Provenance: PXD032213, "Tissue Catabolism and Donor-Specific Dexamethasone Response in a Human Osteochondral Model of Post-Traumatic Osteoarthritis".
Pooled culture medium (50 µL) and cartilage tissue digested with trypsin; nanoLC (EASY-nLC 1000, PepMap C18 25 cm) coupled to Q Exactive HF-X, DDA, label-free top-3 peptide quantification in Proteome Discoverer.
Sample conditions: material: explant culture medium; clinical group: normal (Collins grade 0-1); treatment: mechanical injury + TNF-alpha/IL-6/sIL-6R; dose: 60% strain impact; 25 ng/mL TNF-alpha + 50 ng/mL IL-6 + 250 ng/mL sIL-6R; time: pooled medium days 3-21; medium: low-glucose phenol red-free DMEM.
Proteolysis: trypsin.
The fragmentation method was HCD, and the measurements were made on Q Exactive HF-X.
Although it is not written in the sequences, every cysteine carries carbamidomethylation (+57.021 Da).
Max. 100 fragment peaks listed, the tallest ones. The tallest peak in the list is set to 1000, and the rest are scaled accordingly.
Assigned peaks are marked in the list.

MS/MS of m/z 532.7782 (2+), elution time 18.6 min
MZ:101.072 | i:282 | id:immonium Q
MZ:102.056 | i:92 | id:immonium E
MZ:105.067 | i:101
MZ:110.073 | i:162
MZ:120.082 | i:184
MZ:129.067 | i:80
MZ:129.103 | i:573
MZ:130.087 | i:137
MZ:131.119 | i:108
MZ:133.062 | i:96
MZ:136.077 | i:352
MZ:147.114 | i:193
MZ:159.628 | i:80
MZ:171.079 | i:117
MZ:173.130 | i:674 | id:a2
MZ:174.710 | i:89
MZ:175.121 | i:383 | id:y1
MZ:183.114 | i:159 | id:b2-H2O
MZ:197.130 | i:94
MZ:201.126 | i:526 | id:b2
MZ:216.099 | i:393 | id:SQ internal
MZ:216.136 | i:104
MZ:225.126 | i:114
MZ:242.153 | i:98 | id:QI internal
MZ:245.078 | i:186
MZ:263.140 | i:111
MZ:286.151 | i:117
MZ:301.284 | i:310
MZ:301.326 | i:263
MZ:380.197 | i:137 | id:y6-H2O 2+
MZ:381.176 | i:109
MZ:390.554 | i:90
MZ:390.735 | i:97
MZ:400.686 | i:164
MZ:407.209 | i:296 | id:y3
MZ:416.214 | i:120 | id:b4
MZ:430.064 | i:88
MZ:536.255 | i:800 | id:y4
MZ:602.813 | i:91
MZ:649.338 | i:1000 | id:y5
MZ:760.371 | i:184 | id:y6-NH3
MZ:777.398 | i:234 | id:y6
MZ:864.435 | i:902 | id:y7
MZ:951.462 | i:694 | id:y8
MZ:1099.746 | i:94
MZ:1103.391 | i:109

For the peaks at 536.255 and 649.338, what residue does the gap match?
Gap of 113.083 observed, consistent with residue mass 113.084 for leucine or isoleucine (L/I).

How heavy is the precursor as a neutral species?
1063.542 Da. Working: subtract the proton mass 1.00728 from the m/z, then multiply by 2.

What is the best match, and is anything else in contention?
LSSQIETMR
Match confidence: very strong, 99%

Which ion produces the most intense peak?
The peak at m/z 649.338 comes from y5, that is, the last 5 residues (IETMR), charge 1+.

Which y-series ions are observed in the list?
y1, y3, y4, y5, y6, y7 and y8.

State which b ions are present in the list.
b2 and b4.

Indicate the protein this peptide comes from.
Collagen alpha-2(V) chain (COL5A2, P05997), residues 1275 to 1283.